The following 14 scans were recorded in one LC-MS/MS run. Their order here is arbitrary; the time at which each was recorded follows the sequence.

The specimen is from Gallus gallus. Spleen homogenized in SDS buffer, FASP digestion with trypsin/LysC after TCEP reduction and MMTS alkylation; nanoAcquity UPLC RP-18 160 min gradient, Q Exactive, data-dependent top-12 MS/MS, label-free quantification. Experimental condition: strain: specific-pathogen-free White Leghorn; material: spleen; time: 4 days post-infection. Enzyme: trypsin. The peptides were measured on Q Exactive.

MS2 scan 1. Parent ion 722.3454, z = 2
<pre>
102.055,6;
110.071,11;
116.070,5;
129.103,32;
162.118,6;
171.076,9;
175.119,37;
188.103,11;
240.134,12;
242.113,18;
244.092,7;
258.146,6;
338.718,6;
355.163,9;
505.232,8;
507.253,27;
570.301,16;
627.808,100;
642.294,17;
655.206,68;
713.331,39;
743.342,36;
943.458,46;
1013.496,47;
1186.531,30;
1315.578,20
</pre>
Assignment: KENESITHNTDR
Estimated probability: 99%
Alternative assignments: none
Fragment annotation:
ion	m/z
imm(E)	102.055
imm(H)	110.071
y1	175.119
b2-H2O	240.134
int. EN	244.092
b2	258.146
b3-NH3	355.163
y4	505.232
y5	642.294
parent-H2O++	713.331
y6	743.342
y8	943.458
y10	1186.531
y11	1315.578
RT: 16.9 min

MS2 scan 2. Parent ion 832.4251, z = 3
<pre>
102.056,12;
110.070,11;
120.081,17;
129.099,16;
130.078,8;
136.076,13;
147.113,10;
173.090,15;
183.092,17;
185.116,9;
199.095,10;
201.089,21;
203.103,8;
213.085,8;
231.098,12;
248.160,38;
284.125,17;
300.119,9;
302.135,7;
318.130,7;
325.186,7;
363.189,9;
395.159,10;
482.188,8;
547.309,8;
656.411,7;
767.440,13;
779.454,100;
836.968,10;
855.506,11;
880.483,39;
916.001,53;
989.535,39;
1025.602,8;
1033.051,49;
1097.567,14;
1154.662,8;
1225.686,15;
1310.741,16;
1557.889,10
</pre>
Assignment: EATESFASDPITYRPVAIALDTK
Estimated probability: 99%
Alternative assignments: none
Fragment annotation:
ion	m/z
a1	102.056
imm(F)	120.081
imm(Y)	136.076
y1	147.113
a2	173.090
b2	201.089
int. TE-CO	203.103
int. DP	213.085
int. TE	231.098
y2	248.160
b3-H2O	284.125
int. SDP	300.119
b3	302.135
int. TES	318.130
y3	363.189
y5	547.309
y14++	779.454
y15++	836.968
y16++	880.483
y17++	916.001
y18++	989.535
y19++	1033.051
y20++	1097.567
y14	1557.889
RT: 118.2 min

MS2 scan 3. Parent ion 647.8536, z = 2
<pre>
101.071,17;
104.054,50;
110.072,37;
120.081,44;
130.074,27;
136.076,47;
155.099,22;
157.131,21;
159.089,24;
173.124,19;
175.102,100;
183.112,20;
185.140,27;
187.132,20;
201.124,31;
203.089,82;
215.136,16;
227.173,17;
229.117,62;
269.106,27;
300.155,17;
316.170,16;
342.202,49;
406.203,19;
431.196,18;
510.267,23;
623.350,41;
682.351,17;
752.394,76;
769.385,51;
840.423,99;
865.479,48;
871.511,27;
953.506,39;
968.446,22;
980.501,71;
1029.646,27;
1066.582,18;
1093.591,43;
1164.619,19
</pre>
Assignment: IDLLASYLGSSR
Estimated probability: 99%
Alternative assignments: none
Fragment annotation:
ion	m/z
imm(Y)	136.076
a2	201.124
b2	229.117
b3	342.202
y4	406.203
y6	682.351
y7	769.385
y8	840.423
y9	953.506
y10	1066.582
Further peaks fit a co-eluting peptide: MALDIEIATYR/2 at m/z 648.34, with b3 316.170, b4 431.196, y4 510.267, y5 623.350, y6 752.394, y7 865.479, y8 980.501, y9 1093.591, y10 1164.619
RT: 121.4 min

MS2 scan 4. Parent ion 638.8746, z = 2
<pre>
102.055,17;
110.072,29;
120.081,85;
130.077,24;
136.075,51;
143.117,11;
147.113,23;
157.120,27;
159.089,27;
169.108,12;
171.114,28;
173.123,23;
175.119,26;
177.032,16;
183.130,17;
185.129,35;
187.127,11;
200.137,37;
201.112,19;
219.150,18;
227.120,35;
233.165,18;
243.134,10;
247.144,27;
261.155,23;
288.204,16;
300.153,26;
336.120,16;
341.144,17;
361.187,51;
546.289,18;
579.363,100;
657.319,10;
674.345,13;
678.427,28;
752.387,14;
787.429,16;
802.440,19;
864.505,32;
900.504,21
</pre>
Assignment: LGELWVPPPLR
Estimated probability: 99%
Alternative assignments: none
Fragment annotation:
ion	m/z
imm(E)	102.055
a2	143.117
imm(W)	159.089
b2	171.114
y1	175.119
y2	288.204
b3	300.153
y5	579.363
y6	678.427
y7	864.505
RT: 132.3 min

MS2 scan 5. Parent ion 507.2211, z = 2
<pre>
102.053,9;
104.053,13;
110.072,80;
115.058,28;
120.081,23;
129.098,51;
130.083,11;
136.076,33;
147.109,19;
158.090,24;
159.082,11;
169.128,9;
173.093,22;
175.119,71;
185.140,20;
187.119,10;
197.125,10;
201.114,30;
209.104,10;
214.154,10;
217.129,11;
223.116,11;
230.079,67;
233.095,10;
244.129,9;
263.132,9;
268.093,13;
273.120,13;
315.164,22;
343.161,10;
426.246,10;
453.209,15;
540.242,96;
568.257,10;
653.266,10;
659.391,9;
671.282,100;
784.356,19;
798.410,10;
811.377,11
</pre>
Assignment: GGDLMSYDR
Estimated probability: 99%
Alternative assignments: none
Fragment annotation:
ion	m/z
imm(M)	104.053
imm(Y)	136.076
y1-NH3	158.090
y1	175.119
b3	230.079
y2-NH3	273.120
a4	315.164
b4	343.161
y3	453.209
y4	540.242
y5-H2O	653.266
y5	671.282
RT: 51.1 min

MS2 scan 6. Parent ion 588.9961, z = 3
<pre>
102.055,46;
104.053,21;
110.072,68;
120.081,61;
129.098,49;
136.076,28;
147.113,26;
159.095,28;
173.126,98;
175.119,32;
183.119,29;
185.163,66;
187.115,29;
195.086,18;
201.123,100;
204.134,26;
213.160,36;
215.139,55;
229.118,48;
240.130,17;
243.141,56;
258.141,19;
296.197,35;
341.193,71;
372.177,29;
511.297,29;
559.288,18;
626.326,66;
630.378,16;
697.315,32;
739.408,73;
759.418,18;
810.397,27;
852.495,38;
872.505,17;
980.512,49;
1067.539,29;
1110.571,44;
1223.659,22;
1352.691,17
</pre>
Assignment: LSLVELEELLDAVHGK
Estimated probability: 99%
Alternative assignments: none
Fragment annotation:
ion	m/z
imm(E)	102.055
imm(H)	110.072
y1	147.113
a2	173.126
int. LV-CO	185.163
int. HG	195.086
b2	201.123
y2	204.134
int. LV	213.160
int. VE	229.118
b3-H2O	296.197
y3	341.193
int. ELE	372.177
y5	511.297
y6	626.326
y7	739.408
y8	852.495
y10	1110.571
y11	1223.659
y12	1352.691
RT: 161.3 min

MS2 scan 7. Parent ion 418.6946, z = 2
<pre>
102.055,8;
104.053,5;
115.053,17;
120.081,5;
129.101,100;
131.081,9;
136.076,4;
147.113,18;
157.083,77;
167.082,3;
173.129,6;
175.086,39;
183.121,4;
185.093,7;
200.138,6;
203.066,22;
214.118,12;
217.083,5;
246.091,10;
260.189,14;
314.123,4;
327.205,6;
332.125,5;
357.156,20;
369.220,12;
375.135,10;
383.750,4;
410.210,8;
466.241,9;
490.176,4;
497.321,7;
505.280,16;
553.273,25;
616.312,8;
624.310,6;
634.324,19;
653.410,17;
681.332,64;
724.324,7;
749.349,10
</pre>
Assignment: SDEMNLK
Estimated probability: 95%
Alternative assignments: none
Fragment annotation:
ion	m/z
imm(E)	102.055
imm(M)	104.053
y1-H2O	129.101
y1	147.113
b2	203.066
y4	505.280
y5-H2O	616.312
y5	634.324
y6	749.349
RT: 29.6 min

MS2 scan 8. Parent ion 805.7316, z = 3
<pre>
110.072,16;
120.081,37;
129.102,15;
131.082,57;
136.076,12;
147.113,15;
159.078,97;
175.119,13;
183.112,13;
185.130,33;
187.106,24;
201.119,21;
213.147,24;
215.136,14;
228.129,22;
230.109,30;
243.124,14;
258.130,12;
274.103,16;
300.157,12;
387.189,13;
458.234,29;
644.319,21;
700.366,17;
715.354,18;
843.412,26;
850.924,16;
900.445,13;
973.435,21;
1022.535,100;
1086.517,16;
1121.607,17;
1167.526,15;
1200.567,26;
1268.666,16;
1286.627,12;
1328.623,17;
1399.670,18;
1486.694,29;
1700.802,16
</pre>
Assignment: SAASGELVTLSAQNLEEAWSHSK
Estimated probability: 99%
Alternative assignments: none
Fragment annotation:
ion	m/z
imm(H)	110.072
y1-H2O	129.102
a2	131.082
y1	147.113
b2	159.078
int. SGE	274.103
int. GEL	300.157
int. SGEL	387.189
y4	458.234
y5	644.319
b8	715.354
y15++	850.924
y16++	900.445
y8	973.435
y9	1086.517
y10	1200.567
y11	1328.623
y12	1399.670
y13	1486.694
b17	1700.802
RT: 134.0 min

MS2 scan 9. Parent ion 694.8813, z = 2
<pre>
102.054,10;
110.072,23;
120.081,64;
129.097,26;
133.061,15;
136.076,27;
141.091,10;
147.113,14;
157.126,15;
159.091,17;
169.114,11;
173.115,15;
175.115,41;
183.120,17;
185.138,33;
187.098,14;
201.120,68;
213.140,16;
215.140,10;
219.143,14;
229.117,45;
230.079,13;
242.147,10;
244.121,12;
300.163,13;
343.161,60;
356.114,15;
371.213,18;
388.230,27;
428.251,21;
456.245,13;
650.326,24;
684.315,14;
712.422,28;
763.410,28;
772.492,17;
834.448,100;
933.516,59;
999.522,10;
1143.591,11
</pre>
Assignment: LDNLVAIFDVNR
Estimated probability: 99%
Alternative assignments: none
Fragment annotation:
ion	m/z
imm(F)	120.081
b2	229.117
int. DN	230.079
b3	343.161
y3	388.230
a4	428.251
b4	456.245
y5	650.326
y6	763.410
y7	834.448
y8	933.516
RT: 139.2 min

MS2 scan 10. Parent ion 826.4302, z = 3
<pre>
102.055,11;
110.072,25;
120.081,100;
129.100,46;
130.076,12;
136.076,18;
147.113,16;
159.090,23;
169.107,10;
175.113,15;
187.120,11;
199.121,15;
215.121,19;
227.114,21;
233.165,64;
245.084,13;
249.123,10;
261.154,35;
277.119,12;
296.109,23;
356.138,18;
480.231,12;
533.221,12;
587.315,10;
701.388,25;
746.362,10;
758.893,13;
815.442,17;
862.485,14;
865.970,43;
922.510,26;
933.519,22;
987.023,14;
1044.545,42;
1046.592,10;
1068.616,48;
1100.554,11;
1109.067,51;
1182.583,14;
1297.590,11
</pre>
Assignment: LFEDELTLDNLTRPQLVALC[Methylthio]K
Estimated probability: 99%
Alternative assignments: none
Fragment annotation:
ion	m/z
imm(E)	102.055
imm(F)	120.081
y1	147.113
a2	233.165
int. FE-CO	249.123
int. FE	277.119
y2	296.109
y4	480.231
y12++	701.388
y14++	815.442
y15++	865.970
y16++	922.510
y17++	987.023
y18++	1044.545
y19-NH3++	1100.554
y19++	1109.067
RT: 159.1 min

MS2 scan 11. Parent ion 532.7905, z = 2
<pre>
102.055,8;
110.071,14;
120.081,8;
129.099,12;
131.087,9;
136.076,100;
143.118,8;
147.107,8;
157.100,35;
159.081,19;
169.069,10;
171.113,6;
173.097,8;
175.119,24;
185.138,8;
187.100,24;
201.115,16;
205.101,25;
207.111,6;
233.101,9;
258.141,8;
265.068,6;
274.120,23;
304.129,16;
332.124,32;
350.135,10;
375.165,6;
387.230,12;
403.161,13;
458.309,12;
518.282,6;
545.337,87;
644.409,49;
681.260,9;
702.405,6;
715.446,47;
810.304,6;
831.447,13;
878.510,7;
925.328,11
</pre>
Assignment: EGYAVSALVR
Estimated probability: 99%
Alternative assignments: none
Fragment annotation:
ion	m/z
a1	102.055
imm(Y)	136.076
int. AV-CO	143.118
int. AV	171.113
y1	175.119
b3-H2O	332.124
b3	350.135
b4-H2O	403.161
y4	458.309
y5	545.337
y6	644.409
y7	715.446
y8	878.510
RT: 74.5 min

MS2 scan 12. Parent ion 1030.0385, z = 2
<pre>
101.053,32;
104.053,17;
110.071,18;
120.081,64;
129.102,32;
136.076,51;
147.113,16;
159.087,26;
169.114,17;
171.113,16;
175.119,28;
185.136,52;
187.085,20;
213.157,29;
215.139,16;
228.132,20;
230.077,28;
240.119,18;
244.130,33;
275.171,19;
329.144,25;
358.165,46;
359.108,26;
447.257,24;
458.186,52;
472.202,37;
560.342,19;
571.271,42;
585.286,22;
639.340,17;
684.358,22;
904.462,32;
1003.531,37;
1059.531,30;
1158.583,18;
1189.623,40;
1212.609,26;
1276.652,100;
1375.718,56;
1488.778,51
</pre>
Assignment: VNDEIIVSWVNETLTAAGK
Estimated probability: 99%
Alternative assignments: none
Fragment annotation:
ion	m/z
y1-H2O	129.102
y1	147.113
int. TL	215.139
int. ND	230.077
int. TAA	244.130
y3	275.171
b3	329.144
y5	447.257
b4	458.186
int. NDEI	472.202
y6	560.342
b5	571.271
b6	684.358
y9	904.462
y10	1003.531
y11	1189.623
y12	1276.652
y13	1375.718
y14	1488.778
RT: 172.8 min

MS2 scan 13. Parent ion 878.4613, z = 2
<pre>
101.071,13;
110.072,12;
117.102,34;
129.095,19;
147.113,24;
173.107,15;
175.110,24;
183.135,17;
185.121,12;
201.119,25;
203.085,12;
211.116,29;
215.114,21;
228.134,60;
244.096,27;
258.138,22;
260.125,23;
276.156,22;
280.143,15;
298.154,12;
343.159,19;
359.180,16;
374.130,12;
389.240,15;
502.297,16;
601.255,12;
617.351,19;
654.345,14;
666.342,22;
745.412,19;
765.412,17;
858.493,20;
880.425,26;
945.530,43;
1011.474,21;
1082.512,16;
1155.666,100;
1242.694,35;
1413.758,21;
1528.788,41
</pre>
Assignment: VQDGNSPLSLQDLIEK
Estimated probability: 99%
Alternative assignments: none
Fragment annotation:
ion	m/z
imm(Q)	101.071
y1	147.113
b2	228.134
y2	276.156
b3	343.159
int. DGNS	374.130
y3	389.240
b6	601.255
y5	617.351
int. PLSLQD	654.345
y6	745.412
y7	858.493
b9-H2O	880.425
y8	945.530
y10	1155.666
y11	1242.694
y13	1413.758
y14	1528.788
RT: 122.0 min

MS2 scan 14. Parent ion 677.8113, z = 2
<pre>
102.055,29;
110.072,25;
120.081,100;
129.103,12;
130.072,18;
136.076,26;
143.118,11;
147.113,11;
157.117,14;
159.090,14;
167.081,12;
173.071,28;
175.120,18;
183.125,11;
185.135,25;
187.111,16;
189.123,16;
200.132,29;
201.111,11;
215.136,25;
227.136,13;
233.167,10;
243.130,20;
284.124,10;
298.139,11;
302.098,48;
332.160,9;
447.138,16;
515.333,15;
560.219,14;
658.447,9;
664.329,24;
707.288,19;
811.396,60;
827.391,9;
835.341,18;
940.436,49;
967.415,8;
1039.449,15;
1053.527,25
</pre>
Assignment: DGELEFC[Methylthio]GLLGR
Estimated probability: 99%
Alternative assignments: none
Fragment annotation:
ion	m/z
imm(E)	102.055
imm(F)	120.081
y1	175.120
b3	302.098
y5	515.333
y6	664.329
y7	811.396
y8	940.436
y9	1053.527
RT: 154.0 min